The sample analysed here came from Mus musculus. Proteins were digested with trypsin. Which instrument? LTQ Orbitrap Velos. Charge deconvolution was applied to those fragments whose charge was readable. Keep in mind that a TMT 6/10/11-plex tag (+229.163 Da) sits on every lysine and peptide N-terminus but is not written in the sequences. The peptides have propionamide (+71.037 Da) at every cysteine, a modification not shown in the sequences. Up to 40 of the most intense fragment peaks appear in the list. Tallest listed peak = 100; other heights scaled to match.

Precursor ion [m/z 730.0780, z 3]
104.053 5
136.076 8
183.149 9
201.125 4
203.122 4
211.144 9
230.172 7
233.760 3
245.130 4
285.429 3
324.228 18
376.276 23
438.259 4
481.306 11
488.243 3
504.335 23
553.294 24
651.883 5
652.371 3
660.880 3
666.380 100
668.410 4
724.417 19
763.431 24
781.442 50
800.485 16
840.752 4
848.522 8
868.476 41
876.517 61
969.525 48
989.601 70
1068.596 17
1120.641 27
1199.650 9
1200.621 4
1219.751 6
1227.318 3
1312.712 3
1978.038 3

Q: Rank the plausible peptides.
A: AHDIPILMVTSGGYQK - very strong, 99%

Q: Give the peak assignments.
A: 104.053 -> immonium M, 136.076 -> immonium Y, 183.149 -> int IP-CO, 201.125 -> int VT, 211.144 -> int IP, 230.172 -> intact tag, 245.130 -> int LM, 324.228 -> int IPI, 376.276 -> y1, 504.335 -> y2, 553.294 -> b3, 651.883 -> b10-H2O++, 660.880 -> b10++, 666.380 -> b4, 724.417 -> y4, 763.431 -> b5, 781.442 -> y5, 848.522 -> a6, 868.476 -> y6, 876.517 -> b6, 969.525 -> y7, 989.601 -> b7, 1068.596 -> y8, 1120.641 -> b8, 1312.712 -> y10